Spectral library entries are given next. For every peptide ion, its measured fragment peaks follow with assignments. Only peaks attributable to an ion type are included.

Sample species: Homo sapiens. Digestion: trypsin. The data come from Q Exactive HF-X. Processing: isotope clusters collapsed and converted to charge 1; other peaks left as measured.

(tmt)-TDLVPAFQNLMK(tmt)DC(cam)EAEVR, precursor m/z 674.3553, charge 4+
101.07 11 immonium Q
120.08 89 immonium F
175.12 48 y1
230.17 100 intact tag
274.19 31 y2
446.25 100 b2
474.27 12 y4
531.34 12 a3
559.33 95 b3
630.41 12 a4
658.40 87 b4
763.34 17 y6
826.49 21 b6
1235.63 12 y8
1366.67 24 y9
P(correct): 0.99

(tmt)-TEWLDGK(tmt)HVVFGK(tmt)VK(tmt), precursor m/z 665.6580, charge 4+
110.07 11 immonium H
120.08 9 immonium F
230.17 100 intact tag
376.28 21 y1
460.26 8 b2
874.45 17 b5
889.63 7 y4
1036.69 12 y5
1135.76 16 y6
1234.83 8 y7
1288.73 7 b7
1371.89 6 y8
1397.80 7 a8
1425.79 12 b8
1786.17 35 y10
2659.62 63 p
P(correct): 0.99